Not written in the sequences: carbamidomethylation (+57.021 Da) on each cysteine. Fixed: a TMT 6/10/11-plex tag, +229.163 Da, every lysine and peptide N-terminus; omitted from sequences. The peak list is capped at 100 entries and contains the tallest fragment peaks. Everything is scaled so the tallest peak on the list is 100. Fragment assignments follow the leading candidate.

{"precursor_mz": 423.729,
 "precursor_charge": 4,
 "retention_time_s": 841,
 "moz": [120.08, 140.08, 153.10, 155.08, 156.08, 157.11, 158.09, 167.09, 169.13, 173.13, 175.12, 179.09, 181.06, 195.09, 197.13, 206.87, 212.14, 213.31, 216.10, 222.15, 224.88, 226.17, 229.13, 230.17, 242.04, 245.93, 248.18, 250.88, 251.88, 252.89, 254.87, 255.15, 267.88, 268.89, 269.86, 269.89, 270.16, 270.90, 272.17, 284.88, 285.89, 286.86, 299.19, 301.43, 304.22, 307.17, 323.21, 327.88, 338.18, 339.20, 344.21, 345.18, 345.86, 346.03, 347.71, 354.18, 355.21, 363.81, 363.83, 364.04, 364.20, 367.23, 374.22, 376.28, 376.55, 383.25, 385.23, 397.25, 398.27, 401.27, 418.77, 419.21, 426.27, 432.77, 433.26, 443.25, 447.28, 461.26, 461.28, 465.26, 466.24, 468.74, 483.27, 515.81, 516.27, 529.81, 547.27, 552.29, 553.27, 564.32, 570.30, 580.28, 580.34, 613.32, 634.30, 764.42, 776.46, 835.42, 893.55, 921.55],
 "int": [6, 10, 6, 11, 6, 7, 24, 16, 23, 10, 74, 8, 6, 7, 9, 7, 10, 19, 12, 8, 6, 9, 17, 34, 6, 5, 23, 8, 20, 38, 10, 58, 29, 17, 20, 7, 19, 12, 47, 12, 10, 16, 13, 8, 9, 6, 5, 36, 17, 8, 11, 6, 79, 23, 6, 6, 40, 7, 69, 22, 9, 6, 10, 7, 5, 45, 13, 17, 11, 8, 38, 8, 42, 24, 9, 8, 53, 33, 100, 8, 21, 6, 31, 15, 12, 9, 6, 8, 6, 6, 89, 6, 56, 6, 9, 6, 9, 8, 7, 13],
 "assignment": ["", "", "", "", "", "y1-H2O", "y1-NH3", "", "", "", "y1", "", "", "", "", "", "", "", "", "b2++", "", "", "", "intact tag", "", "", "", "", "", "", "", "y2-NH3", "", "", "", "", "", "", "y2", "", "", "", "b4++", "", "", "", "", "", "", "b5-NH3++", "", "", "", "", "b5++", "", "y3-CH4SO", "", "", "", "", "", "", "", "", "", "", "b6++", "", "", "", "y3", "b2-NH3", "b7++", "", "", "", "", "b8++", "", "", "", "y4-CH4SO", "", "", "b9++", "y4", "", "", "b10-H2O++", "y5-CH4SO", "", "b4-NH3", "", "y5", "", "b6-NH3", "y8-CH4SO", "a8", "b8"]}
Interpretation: GRPGPVAGHSQM(ox)PR
Confidence: 99%
Modified residues: oxidation on M12
Molecular formula: C68[13C]4H119N24[15N]O20S
Matched intensity: 41%
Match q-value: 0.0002
Source protein: Protein transport protein Sec31A (Sec31a, Q3UPL0)
Position in protein: 811-824
Organism: Mus musculus
Observed mass: 1690.887 Da

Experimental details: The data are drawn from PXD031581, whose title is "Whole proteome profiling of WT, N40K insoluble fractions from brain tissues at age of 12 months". The sample is from Mus musculus. Recorded for this sample: run type: fraction series; material: hippocampus; time: 12 months of age; extract: RIPA-insoluble fraction (8 M urea, 2% SDS); tmt mix: wild type and N40K transgenic; fraction: 33. The enzyme used for digestion was trypsin. MS2 spectra: HCD, acquired on Q Exactive HF.